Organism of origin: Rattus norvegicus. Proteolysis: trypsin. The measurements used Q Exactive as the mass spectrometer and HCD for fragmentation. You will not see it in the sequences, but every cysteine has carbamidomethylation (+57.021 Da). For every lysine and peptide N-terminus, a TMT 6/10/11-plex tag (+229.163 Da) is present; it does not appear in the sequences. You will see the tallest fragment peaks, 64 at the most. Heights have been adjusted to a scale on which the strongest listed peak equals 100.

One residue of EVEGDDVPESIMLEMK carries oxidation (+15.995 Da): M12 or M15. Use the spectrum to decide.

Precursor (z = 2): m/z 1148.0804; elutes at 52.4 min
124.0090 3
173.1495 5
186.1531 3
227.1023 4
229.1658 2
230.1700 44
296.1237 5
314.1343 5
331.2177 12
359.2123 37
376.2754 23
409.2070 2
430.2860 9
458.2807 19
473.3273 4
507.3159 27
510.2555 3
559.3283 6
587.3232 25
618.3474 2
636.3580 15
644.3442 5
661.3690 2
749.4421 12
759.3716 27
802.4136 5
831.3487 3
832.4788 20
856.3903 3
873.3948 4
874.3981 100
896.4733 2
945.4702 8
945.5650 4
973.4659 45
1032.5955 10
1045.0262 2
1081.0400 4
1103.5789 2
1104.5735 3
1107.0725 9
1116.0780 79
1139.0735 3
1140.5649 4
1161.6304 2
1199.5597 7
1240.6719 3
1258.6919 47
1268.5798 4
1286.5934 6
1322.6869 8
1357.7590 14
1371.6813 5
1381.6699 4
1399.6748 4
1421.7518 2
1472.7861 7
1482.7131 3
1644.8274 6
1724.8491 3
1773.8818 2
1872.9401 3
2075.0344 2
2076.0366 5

Placement on M12 fits y2+ at 507.3159, y3+ at 636.3580 and y4+ at 749.4421; placement on M15 does not. M12 is the modified position, so the peptide reads EVEGDDVPESIM[Oxidation]LEMK.

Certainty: 99%
Peak annotations: 874.40 [b6+], 1116.08 [parent-CH4SO++], 1258.69 [y9-CH4SO+], 973.47 [b7+], 230.17 [tag ion], 359.21 [b1+], 507.32 [y2+], 759.37 [b5+], 587.32 [b3+], 376.28 [y1+], 832.48 [y5-CH4SO+], 458.28 [b2+], 636.36 [y3+], 1357.76 [y10-CH4SO+], 331.22 [a1+], 749.44 [y4+], 1032.60 [y7-CH4SO+], 430.29 [a2+], 945.47 [a7+], 1322.69 [y9+], 1199.56 [b9+], 1472.79 [y11-CH4SO+], 1286.59 [b10+], 559.33 [a3+], 1644.83 [y13-CH4SO+], 644.34 [b4+], 1371.68 [a11+], 296.12 [PES-H2O internal], 314.13 [PES internal], 1399.67 [b11+], 227.10 [PE internal], 945.57 [y6-CH4SO+], 1381.67 [b11-H2O+], 1268.58 [b10-H2O+], 856.39 [b6-H2O+], 1482.71 [b12-CH4SO+], 1872.94 [y15-CH4SO+], 1724.85 [b14-CH4SO+], 1139.07 [parent-H2O++], 896.47 [y5+], 1773.88 [y14-CH4SO+], 1421.75 [y10+], 1161.63 [y8-CH4SO+], 618.35 [y3-H2O+]